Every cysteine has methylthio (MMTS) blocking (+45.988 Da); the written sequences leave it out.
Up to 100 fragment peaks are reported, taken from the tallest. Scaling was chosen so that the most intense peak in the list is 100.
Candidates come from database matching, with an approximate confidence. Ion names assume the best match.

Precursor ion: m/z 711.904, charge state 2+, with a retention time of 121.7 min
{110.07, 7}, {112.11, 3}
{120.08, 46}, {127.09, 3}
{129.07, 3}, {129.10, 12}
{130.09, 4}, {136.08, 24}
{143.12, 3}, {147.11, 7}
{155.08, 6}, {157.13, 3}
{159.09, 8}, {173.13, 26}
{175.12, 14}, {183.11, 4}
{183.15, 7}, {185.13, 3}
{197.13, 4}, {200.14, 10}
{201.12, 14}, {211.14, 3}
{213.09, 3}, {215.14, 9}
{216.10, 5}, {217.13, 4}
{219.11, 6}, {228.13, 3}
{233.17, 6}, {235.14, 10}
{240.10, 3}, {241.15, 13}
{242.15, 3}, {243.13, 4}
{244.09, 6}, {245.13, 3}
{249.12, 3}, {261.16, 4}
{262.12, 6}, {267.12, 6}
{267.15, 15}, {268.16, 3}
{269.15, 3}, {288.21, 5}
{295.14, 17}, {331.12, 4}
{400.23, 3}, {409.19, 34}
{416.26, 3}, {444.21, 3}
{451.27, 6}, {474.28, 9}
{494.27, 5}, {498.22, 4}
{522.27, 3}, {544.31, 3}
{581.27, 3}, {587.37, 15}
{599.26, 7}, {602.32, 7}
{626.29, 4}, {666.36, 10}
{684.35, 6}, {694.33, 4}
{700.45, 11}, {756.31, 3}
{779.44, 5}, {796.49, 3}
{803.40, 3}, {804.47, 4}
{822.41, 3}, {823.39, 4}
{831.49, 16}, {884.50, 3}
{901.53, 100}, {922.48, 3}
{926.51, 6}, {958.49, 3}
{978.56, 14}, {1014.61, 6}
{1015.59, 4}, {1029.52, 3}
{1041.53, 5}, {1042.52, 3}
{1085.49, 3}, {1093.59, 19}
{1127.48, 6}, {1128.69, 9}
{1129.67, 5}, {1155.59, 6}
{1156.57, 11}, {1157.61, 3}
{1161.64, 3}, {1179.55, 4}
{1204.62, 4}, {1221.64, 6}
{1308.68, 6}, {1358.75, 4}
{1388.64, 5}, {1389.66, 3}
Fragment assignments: 175.12 y1, 416.26 y3, 544.31 y4, 804.47 y6, 901.53 y7, 451.27 y7^2, 1014.61 y8, 295.14 b2, 409.19 b3, 522.27 b4, 884.50 y7-NH3, 267.15 a2, 494.27 a4, 120.08 imm(F)
Proposed sequence: FFNIPFLQLQR
Estimated confidence: high, 99%
Elemental formula: C70H103N17O15 | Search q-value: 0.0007 | From protein: Rab-like protein 6 (Rabl6, A6JT87) | Taxon: Rattus norvegicus | Order not shown by the fragments: F6-L7, L9-Q10

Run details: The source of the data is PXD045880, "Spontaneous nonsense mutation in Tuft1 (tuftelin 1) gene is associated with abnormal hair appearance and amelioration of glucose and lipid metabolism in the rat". Organism: Rattus norvegicus. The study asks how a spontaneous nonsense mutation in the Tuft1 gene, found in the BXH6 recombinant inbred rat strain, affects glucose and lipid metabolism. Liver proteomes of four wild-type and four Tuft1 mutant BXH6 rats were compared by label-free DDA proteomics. Conditions of this sample: strain: BXH6 recombinant inbred; material: liver; genotype: Tuft1 nonsense mutant. The proteins had been digested by trypsin. Peptides were fragmented with HCD and the spectra were recorded on Orbitrap Exploris 480.